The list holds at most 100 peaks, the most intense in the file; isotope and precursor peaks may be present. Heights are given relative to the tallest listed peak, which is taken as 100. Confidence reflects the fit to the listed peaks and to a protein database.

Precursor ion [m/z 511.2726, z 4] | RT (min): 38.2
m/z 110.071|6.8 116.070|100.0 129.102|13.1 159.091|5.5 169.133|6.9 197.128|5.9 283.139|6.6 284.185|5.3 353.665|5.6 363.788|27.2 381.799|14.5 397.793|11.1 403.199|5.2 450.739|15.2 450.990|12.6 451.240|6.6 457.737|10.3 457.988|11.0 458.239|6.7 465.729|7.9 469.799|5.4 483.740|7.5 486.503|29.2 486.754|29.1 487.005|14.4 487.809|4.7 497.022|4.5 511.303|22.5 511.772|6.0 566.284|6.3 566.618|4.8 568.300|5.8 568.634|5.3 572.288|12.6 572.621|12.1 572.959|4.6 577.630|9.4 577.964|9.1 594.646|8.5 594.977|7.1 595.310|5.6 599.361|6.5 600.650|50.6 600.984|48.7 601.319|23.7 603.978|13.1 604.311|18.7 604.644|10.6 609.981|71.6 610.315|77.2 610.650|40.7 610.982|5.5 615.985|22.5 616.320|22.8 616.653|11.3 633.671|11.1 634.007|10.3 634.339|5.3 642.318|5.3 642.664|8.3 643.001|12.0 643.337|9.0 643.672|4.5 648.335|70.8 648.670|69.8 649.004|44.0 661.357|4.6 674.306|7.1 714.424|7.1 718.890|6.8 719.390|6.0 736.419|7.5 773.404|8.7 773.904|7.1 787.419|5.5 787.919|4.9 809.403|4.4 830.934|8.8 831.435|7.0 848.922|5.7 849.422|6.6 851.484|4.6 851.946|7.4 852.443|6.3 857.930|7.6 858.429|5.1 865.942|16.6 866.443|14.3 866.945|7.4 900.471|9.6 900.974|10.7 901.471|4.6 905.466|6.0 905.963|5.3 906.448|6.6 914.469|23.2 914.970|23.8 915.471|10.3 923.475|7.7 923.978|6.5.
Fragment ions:
y1 116.070
y7 714.424
y8 851.484
y13++ 718.890
y14++ 787.419
y15++ 830.934
y17++ 923.475
y17+++ 615.985
y18+++ 648.335
y18++++ 486.503
b2 197.128
b8++ 403.199
b18+++ 643.001
y17-H2O++ 914.469
a2 169.133
int PGQ 283.139
Imm-H 110.071
Imm-W 159.091
y18++++ M+1 486.754
y18++++ M+2 487.005
y17+++ M+1 616.320
y17+++ M+2 616.653
b18+++ M+1 643.337
b18+++ M+2 643.672
y18+++ M+1 648.670
y18+++ M+2 649.004
y13++ M+1 719.390
y14++ M+1 787.919
y15++ M+1 831.435
y17-H2O++ M+1 914.970
y17-H2O++ M+2 915.471
y17++ M+1 923.978
Candidates: {"VPGQSHAQVTWHKRGGSLP": "99%"}
PTMs: none; Precursor error: +0.3 ppm; Backbone bonds with an ion: 9 of 18; Protein's organism: Homo sapiens; Measured neutral mass: 2041.061 Da; Stretches of unproven order: G3-Q4, A7-Q8, V9-W11, K13-L18

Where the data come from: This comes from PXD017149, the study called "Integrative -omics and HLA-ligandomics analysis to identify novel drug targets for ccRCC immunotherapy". The material is from Homo sapiens. Conditions of this sample: material: tumor tissue; clinical group: clear cell renal cell carcinoma; extract: HLA class II peptides (Tü39 and L243 immunoprecipitation). The peptides went into the measurement without being digested by a protease. Data were collected with HCD fragmentation on LTQ Orbitrap.